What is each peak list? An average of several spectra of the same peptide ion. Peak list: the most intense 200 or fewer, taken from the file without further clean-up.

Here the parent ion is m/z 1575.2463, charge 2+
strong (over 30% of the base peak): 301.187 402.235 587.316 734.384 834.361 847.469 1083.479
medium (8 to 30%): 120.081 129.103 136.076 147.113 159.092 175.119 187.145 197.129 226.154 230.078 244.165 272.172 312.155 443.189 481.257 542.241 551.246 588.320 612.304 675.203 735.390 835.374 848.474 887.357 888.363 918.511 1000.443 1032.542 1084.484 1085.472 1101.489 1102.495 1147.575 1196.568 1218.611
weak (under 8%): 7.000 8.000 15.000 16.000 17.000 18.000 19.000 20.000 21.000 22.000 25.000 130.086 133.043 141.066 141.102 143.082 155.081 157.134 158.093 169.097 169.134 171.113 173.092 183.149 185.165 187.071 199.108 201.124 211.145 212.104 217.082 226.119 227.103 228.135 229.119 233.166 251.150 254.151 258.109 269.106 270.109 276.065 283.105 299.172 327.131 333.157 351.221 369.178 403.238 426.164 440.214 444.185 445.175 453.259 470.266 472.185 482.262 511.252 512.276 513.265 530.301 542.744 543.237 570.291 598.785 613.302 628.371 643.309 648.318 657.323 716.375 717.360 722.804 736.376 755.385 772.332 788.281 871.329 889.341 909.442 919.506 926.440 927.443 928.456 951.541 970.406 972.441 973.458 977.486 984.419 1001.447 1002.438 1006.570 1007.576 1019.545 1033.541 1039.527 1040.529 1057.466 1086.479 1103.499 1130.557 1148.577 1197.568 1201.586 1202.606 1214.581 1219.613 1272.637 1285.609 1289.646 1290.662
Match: YSIGGGHVLHM(+15.99)M(+15.99)CDLTIAADNAIFGQTGPK
Estimated probability: 0.85
Other contenders: another sequence or form (confidence 0.15)
Modified residues: oxidation on M11 and oxidation on M12 | Chemical formula: C136H213N37O43S3 | Theoretical neutral mass: 3148.4780 Da | Matched intensity: 41% | Bonds covered: 12 of 29 | Protein: 1,4-dihydroxy-2-naphthoyl-CoA synthase (menB, P0ABU0) | Protein's organism: Escherichia coli | Order taken from the database: Y1-I17, G25-Q26
Interpreted peaks: imm(F) (120.081), y1-H2O (129.103), y1-NH3 (130.086), imm(Y) (136.076), y1 (147.113), y2-H2O (226.154), internal IGG (228.135), y2 (244.165), internal AAD (258.109), internal NAI (299.172), y3 (301.187), internal FGQ (333.157), y4 (402.235), y4 iso1 (403.238), y5-NH3 (513.265), y6-NH3 (570.291), y6 (587.316), y6 iso1 (588.320), y7-H2O (716.375), y7-NH3 (717.360), y7 (734.384), y7 iso1 (735.390), y8 (847.469), y8 iso1 (848.474), y18-NH3^2 (909.442), y9 (918.511), y9 iso1 (919.506), y10 (1032.542), y10 iso1 (1033.541), y11-NH3 (1130.557), y11 (1147.575), y11 iso1 (1148.577), y12-NH3 (1201.586), y12-NH3 iso1 (1202.606), y12 (1218.611), y12 iso1 (1219.613), y13 (1289.646), y13 iso1 (1290.662)

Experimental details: This one is from Escherichia coli. Peptides were fragmented with HCD.